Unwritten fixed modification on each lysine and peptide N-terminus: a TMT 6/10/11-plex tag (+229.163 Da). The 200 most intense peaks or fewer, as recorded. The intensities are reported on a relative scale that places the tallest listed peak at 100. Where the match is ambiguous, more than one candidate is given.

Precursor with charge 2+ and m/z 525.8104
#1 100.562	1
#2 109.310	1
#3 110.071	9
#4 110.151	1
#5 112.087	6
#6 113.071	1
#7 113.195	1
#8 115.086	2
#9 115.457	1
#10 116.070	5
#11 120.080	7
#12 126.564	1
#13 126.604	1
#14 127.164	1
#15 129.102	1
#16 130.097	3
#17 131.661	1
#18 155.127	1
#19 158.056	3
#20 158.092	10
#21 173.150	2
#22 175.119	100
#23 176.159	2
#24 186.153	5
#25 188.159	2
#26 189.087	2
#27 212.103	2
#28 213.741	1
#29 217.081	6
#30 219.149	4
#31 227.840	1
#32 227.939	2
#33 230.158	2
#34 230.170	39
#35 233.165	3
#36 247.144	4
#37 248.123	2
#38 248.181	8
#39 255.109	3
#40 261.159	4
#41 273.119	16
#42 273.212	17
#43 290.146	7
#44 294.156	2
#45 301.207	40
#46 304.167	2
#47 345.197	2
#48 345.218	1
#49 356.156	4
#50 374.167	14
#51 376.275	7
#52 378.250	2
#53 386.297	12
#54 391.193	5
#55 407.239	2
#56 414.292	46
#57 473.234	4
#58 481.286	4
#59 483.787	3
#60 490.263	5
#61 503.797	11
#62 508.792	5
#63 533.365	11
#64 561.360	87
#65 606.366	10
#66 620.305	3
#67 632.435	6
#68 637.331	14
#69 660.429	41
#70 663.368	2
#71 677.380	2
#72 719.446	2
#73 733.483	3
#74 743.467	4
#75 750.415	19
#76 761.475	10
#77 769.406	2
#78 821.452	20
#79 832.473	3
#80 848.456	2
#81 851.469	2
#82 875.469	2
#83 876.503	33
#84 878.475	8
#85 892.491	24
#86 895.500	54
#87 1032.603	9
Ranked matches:
  AIFVTDR (confidence 0.99)
Modified residues: only the fixed ones | Chemical formula: C45[13C]4H80N11[15N]O13 | Calculated monoisotopic mass: 1049.6072 Da | Precursor error: -0.9 ppm | Matched intensity: 70% | Cleavages seen: 6 of 6 | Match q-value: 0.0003 | Source protein: Unconventional myosin-Id (MYO1D, F1PRN2) | Precursor neutral mass: 1049.606 Da
Matched peaks: 112.087 is Imm-R-NH3; 120.080 is Imm-F; 158.092 is y1-NH3; 175.119 is y1; 189.087 is int(TD-CO); 217.081 is int(TD); 219.149 is int(FV-CO); 230.170 is intact tag; 233.165 is int(IF-CO); 247.144 is int(FV); 261.159 is int(IF); 273.119 is y2-NH3; 273.212 is a1; 290.146 is y2; 301.207 is b1; 374.167 is y3-NH3; 386.297 is a2; 391.193 is y3; 414.292 is b2; 473.234 is y4-NH3; 490.263 is y4; 533.365 is a3; 561.360 is b3; 620.305 is y5-NH3; 632.435 is a4; 637.331 is y5; 660.429 is b4; 733.483 is a5; 743.467 is b5-H2O; 750.415 is y6; 761.475 is b5; 876.503 is b6

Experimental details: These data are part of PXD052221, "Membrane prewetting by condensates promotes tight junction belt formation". The biological material was derived from Canis lupus familiaris. Sample conditions: strain: MDCK-II. Digested with trypsin. The measurements were made on Orbitrap Fusion Lumos.